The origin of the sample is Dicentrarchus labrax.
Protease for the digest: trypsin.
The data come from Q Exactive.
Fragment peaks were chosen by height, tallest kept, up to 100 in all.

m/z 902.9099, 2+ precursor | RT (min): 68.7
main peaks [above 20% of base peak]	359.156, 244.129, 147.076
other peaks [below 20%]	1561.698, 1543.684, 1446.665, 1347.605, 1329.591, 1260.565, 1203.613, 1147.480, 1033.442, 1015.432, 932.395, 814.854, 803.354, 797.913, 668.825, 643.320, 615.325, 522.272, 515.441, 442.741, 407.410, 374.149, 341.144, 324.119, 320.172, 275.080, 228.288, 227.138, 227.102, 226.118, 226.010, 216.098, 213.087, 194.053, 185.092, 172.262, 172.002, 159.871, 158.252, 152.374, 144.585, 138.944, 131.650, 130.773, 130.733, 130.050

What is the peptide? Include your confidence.
ISHTGFC[+57.0215]ETNLSVDPQ, very strong

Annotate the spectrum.
147.076 = y1, 244.129 = y2, 359.156 = y3, 643.320 = b6, 803.354 = b7, 932.395 = b8, 1033.442 = b9, 1147.480 = b10, 1260.565 = b11, 1347.605 = b12, 1446.665 = b13, 1561.698 = b14, 130.050 = y1-NH3, 226.118 = y2-H2O, 227.102 = y2-NH3, 341.144 = y3-H2O, 320.172 = b3-H2O, 1015.432 = b9-H2O, 1329.591 = b12-H2O, 1543.684 = b14-H2O, 615.325 = a6, 185.092 = DP-CO internal, 213.087 = DP internal, 216.098 = TN internal

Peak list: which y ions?
y1, y2 and y3.